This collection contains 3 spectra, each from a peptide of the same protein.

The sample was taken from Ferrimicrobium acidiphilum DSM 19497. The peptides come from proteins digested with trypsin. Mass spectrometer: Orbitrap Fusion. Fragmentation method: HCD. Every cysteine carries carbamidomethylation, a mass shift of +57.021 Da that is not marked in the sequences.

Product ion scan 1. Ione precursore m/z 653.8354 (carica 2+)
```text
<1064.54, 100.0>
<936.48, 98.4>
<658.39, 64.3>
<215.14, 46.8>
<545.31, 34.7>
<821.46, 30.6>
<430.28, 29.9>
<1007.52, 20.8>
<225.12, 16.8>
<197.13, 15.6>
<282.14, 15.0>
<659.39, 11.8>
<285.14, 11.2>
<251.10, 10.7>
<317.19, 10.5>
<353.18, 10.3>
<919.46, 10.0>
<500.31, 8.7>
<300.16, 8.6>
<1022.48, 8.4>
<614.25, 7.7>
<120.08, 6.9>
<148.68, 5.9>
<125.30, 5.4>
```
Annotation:
| m/z | ion |
|---|---|
| 317.19 | y3 |
| 430.28 | y4 |
| 545.31 | y5 |
| 658.39 | y6 |
| 821.46 | y7 |
| 936.48 | y8 |
| 1007.52 | y9 |
| 1064.54 | y10 |
| 300.16 | b3 |
| 919.46 | y8-NH3 |
| 225.12 | b2-H2O |
| 282.14 | b3-H2O |
| 353.18 | b4-H2O |
| 215.14 | a2 |
Likeliest peptide: EIGAN[Deamidated]YLDLAAR (secure, 99%)

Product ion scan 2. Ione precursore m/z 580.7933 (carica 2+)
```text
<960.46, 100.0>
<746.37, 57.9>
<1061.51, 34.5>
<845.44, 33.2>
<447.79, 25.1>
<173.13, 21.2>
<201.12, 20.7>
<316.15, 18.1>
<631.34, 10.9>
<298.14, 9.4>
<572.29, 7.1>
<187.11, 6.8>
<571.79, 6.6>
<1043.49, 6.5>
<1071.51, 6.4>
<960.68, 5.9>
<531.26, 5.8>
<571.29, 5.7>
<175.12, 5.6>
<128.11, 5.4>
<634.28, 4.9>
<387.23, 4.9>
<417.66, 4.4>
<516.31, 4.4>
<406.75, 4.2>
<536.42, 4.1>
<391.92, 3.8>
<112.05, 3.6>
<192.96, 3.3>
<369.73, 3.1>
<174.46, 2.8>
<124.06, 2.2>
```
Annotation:
| m/z | ion |
|---|---|
| 175.12 | y1 |
| 631.34 | y5 |
| 746.37 | y6 |
| 845.44 | y7 |
| 960.46 | y8 |
| 1061.51 | y9 |
| 531.26 | y9++ |
| 201.12 | b2 |
| 316.15 | b3 |
| 1043.49 | y9-H2O |
| 298.14 | b3-H2O |
| 173.13 | a2 |
| 571.79 | precursor-H2O++ |
| 572.29 | precursor-H2O++ M+1 |
Likeliest peptide: VTDVDDDILR (secure, 99%)

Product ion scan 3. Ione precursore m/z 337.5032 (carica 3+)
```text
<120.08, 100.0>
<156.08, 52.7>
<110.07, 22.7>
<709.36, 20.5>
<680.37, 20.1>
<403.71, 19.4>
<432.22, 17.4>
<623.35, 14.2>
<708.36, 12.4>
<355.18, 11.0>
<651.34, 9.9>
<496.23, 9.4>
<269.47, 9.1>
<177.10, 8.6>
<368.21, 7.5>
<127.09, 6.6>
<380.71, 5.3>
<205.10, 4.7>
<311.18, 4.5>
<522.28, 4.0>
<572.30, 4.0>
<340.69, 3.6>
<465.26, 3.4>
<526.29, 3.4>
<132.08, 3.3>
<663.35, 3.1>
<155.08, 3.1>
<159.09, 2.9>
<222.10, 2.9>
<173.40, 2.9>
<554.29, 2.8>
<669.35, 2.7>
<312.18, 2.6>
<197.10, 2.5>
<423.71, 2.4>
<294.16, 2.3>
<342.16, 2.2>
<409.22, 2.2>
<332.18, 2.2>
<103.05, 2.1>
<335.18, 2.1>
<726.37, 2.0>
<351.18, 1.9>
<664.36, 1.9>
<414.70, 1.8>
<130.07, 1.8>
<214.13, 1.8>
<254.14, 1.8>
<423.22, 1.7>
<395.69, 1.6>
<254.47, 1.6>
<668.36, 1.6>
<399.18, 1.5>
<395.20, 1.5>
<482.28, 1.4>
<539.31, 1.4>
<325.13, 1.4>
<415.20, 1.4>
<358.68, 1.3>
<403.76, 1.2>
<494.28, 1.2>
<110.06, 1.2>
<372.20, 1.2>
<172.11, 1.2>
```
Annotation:
| m/z | ion |
|---|---|
| 156.08 | y1 |
| 342.16 | y2 |
| 399.18 | y3 |
| 496.23 | y4 |
| 709.36 | y6 |
| 355.18 | y6++ |
| 403.71 | y7++ |
| 269.47 | y7+++ |
| 432.22 | y8++ |
| 205.10 | b2 |
| 669.35 | b7 |
| 335.18 | b7++ |
| 395.20 | y7-NH3++ |
| 423.71 | y8-NH3++ |
| 651.34 | b7-H2O |
| 177.10 | a2 |
| 127.09 | int GP-CO |
| 155.08 | int GP |
| 214.13 | int GR |
| 311.18 | int PGR |
| 368.21 | int GPGR |
| 465.26 | int PGRPG |
| 110.07 | H immonium |
| 120.08 | F immonium |
| 159.09 | W immonium |
Likeliest peptide: FGPGRPGWH (secure, 99%)

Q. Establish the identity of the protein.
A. L-cysteine:1D-myo-inositol 2-amino-2-deoxy-alpha-D-glucopyranoside ligase (mshC, A0A0D8FY50).

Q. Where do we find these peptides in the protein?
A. VTDVDDDILR (64-73), EIGANYLDLAAR (77-88), FGPGRPGWH (198-206).

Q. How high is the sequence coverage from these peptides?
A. Of the 373 residues in the protein, the peptides cover 31, or 8%.